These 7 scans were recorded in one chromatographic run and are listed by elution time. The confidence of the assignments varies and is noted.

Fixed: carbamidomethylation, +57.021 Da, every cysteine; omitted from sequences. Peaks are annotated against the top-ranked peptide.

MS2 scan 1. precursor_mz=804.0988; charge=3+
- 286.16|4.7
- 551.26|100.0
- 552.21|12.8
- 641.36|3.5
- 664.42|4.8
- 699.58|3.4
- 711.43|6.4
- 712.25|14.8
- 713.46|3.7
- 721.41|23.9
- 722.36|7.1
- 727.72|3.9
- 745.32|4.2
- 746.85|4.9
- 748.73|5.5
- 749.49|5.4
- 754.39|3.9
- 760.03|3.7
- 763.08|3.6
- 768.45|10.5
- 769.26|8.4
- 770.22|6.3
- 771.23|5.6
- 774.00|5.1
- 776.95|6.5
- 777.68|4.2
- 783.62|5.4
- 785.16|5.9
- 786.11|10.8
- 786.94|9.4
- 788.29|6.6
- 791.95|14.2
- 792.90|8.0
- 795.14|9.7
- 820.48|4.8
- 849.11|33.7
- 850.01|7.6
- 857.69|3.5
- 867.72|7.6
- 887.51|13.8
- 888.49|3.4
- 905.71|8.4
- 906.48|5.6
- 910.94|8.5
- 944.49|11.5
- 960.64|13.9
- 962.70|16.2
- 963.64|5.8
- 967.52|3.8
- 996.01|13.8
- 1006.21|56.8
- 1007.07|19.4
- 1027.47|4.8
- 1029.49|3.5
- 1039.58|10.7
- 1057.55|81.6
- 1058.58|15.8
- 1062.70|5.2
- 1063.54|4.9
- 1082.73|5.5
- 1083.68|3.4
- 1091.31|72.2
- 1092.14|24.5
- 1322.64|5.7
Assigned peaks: [(1027.47, "y10"), (699.58, "y14^2"), (849.11, "y17^2"), (905.71, "y18^2"), (962.70, "y19^2"), (1006.21, "y20^2"), (1062.70, "y21^2"), (1091.31, "y22^2"), (286.16, "b3"), (910.94, "b18^2"), (711.43, "b15-18^2")]
Putative IDs:
1. VEGLSNLSLVDIAAGGWHSAALTK isolated at M+1, probability 99%
PTMs: none
Calculated monoisotopic mass: 2408.2700 Da
Order not fixed by the main ion series: V1-E2, S8-V10, D11-A14, G15-H18, S19-K24

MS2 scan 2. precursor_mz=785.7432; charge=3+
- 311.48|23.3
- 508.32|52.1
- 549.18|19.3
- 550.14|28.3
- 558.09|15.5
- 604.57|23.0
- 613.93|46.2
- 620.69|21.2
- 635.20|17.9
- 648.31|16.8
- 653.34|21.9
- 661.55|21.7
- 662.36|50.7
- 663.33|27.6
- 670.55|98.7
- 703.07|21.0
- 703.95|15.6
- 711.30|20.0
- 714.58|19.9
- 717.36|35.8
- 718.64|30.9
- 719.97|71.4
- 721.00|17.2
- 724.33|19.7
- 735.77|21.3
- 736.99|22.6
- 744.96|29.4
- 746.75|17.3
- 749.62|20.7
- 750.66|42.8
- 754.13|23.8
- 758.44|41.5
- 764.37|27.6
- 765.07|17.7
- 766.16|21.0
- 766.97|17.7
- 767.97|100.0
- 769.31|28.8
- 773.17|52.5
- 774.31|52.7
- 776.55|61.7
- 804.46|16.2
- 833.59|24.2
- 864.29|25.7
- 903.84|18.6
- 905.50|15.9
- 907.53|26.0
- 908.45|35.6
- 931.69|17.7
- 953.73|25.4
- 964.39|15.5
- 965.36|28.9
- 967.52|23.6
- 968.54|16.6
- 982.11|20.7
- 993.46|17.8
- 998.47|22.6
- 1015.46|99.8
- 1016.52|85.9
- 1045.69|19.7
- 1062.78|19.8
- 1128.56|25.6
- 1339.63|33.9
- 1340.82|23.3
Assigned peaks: [(717.36, "y7"), (804.46, "y8"), (1015.46, "y10"), (508.32, "y10^2"), (1128.56, "y11"), (703.07, "y13^2"), (613.93, "b10^2"), (1339.63, "b11"), (670.55, "b11^2"), (718.64, "b12^2"), (1340.82, "b11 13C")]
Putative IDs:
1. DHDLVLEQYLLPNSPGIAGFR isolated at M+1, probability 90%
PTMs: none
Calculated monoisotopic mass: 2353.2066 Da
Order not fixed by the main ion series: D1-Q8, Y9-L10, P15-R21

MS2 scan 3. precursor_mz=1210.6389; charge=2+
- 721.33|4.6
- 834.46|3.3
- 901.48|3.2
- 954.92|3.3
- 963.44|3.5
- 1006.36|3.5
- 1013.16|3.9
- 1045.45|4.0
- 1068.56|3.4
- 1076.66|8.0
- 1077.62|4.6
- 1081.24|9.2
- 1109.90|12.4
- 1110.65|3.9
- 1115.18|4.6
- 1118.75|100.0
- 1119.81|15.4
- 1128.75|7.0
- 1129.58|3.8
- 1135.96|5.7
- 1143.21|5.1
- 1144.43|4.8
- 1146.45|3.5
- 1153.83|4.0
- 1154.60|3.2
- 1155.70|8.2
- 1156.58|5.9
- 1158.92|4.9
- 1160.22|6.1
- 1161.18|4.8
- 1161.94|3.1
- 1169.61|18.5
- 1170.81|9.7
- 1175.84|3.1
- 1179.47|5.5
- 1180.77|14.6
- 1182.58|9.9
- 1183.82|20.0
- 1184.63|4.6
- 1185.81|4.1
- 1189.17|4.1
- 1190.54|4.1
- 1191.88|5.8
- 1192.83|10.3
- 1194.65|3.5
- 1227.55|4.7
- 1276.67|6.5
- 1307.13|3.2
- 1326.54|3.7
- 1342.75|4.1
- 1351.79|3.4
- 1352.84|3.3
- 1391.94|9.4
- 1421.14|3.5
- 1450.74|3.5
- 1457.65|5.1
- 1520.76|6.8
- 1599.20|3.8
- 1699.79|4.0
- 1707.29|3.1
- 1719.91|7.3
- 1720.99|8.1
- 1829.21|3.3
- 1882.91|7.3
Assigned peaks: [(721.33, "y6"), (834.46, "y7"), (963.44, "y8"), (1076.66, "y9"), (1175.84, "y10"), (1276.67, "y11"), (1391.94, "y12"), (1719.91, "y15"), (1882.91, "y16"), (1118.75, "y20^2"), (901.48, "b9"), (1457.65, "b14"), (1699.79, "b16"), (1227.55, "b12-18"), (1326.54, "b13-18"), (1077.62, "y9 13C"), (1720.99, "y15 13C")]
Putative IDs:
1. IAPAGQYSLQDTVLELEFQGIK, probability 99%
PTMs: none
Calculated monoisotopic mass: 2419.2635 Da
Cleavage: one end was not made by the enzyme
Order not fixed by the main ion series: I1-A2, P3-Q6, S8-L9, E17-K22

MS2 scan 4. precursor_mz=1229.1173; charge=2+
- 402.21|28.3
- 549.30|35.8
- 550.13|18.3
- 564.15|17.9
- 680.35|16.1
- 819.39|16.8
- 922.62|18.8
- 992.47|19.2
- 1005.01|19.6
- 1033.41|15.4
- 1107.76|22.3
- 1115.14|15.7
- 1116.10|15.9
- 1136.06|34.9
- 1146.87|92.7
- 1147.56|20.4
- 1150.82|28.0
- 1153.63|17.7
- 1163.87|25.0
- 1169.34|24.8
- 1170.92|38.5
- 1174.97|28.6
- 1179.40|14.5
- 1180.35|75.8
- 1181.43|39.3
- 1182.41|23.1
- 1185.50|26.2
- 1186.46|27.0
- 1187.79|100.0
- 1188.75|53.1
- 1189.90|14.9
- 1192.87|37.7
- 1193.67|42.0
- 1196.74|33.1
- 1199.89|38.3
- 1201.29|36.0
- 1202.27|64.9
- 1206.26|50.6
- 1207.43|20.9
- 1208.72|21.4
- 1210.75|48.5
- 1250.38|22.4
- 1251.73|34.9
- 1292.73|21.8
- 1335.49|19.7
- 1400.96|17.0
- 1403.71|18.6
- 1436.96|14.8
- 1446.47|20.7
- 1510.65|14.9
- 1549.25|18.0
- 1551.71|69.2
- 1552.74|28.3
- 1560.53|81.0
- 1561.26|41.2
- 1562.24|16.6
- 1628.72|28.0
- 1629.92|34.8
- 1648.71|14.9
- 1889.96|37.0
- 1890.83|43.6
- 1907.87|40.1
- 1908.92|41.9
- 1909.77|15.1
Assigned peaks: [(402.21, "y4"), (549.30, "y5"), (1250.38, "y12"), (1551.71, "y15"), (1107.76, "b10"), (1335.49, "b12"), (1907.87, "b18"), (1889.96, "b18-18"), (992.47, "y10 or b9"), (1552.74, "y15 13C"), (1890.83, "b18-18 13C"), (1908.92, "b18 13C")]
Putative IDs:
1. IATVLMYLSDVEEGGETVFPSAK isolated at M+1, probability 90%
PTMs: none
Calculated monoisotopic mass: 2455.2192 Da
Order not fixed by the main ion series: I1-L8, S9-D10, E13-V18, P20-K23

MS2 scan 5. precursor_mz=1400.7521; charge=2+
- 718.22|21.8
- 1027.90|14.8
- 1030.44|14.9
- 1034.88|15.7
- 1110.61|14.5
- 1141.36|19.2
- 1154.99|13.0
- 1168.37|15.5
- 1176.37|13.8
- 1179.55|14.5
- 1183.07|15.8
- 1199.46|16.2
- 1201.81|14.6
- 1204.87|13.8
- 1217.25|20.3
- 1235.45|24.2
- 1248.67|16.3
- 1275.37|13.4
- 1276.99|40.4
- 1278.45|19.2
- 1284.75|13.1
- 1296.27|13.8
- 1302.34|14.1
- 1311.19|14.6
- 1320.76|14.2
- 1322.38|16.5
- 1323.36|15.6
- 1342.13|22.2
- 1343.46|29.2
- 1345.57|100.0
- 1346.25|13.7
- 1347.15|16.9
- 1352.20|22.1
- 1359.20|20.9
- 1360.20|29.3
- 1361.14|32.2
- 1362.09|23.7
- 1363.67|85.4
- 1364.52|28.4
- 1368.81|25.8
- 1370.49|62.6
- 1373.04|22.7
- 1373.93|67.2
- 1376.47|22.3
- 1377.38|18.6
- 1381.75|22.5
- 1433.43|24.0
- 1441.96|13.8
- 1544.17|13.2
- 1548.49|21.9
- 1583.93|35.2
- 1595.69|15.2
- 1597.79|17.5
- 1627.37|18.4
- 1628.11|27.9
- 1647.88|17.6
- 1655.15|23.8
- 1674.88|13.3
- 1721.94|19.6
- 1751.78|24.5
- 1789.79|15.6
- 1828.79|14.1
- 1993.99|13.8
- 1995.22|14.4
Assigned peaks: [(718.22, "y7"), (1284.75, "y13"), (1583.93, "y17"), (1993.99, "y21")]
Putative IDs:
1. ISYAQNEPTLVGNAGLVAALVAITNSGR isolated at M+1, probability 20%
2. AEGESESARLISEATAIAGTGLIELRR, probability 15%
The evidence is split between these peptides.

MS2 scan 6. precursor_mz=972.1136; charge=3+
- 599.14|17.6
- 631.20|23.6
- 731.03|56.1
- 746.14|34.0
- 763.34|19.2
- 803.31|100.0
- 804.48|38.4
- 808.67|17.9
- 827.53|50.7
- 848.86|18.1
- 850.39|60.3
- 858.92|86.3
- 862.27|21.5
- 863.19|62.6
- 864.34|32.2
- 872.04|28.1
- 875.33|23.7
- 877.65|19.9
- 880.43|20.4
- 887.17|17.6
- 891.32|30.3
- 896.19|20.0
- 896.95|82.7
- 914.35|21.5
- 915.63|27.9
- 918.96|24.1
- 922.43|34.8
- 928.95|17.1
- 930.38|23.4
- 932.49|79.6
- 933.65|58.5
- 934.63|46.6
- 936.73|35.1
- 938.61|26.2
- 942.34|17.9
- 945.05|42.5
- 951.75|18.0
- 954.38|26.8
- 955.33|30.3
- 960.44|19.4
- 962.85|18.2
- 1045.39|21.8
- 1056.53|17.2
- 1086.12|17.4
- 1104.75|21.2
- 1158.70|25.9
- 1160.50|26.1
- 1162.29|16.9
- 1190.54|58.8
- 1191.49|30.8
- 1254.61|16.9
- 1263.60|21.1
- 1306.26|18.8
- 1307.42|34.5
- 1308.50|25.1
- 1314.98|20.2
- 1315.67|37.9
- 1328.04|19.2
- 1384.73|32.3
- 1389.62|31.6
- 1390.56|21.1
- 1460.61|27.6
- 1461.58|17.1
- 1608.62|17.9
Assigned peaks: [(631.20, "y5"), (803.31, "y7"), (932.49, "y8"), (1045.39, "y9"), (1160.50, "y10"), (1307.42, "y11"), (763.34, "y13^2"), (827.53, "y14^2"), (863.19, "y15^2"), (962.85, "y17^2"), (1158.70, "y20^2"), (1314.98, "y23^2"), (599.14, "b6"), (746.14, "b7"), (875.33, "b8"), (1190.54, "b11"), (1389.62, "b13"), (1460.61, "b14"), (731.03, "b14^2"), (1056.53, "b19^2"), (1263.60, "b23^2"), (1328.04, "b24^2"), (1384.73, "b25^2"), (914.35, "y8-18"), (1306.26, "y23-18^2"), (1254.61, "b23-18^2"), (933.65, "y8 13C"), (1191.49, "b11 13C"), (1308.50, "y11 13C"), (1390.56, "b13 13C"), (1461.58, "b14 13C")]
Putative IDs:
1. GVEPSEFEDTVAQAFFDLEN[+0.9840]GNQELK, probability 75%
2. GVEPSEFEDTVAQAFFDLENGN[+0.9840]QELK, probability 15%
The site of the modification is ambiguous.

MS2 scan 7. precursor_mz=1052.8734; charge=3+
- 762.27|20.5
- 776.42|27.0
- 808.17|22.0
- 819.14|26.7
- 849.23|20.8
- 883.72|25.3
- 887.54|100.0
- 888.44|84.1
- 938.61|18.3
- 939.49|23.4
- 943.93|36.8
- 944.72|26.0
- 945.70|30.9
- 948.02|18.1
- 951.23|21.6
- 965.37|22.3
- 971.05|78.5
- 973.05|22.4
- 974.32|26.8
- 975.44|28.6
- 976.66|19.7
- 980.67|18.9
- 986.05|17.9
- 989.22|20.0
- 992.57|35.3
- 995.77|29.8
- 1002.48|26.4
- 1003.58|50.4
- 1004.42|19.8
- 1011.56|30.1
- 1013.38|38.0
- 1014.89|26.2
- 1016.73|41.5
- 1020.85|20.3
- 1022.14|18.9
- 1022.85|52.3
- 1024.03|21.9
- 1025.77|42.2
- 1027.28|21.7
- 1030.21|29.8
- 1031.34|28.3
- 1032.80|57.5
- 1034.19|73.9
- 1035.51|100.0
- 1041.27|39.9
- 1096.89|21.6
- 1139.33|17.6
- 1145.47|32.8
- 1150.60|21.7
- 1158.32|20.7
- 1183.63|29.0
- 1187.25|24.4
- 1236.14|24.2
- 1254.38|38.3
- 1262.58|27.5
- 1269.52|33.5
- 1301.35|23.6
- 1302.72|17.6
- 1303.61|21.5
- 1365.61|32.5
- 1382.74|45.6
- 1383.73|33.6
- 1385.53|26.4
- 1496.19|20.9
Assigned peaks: [(887.54, "y15^2"), (943.93, "y16^2"), (1025.77, "y17^2"), (1382.74, "b13"), (1383.73, "b13 13C")]
Putative IDs:
1. GVQPLLNGVLDYLPCPLEVENFALDQNK isolated at M+1, probability 40%

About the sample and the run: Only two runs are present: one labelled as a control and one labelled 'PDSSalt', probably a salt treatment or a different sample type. Cleaved with trypsin. Peptide fragmentation: CID. Fragments were measured at unit resolution, so match them within 0.5 m/z.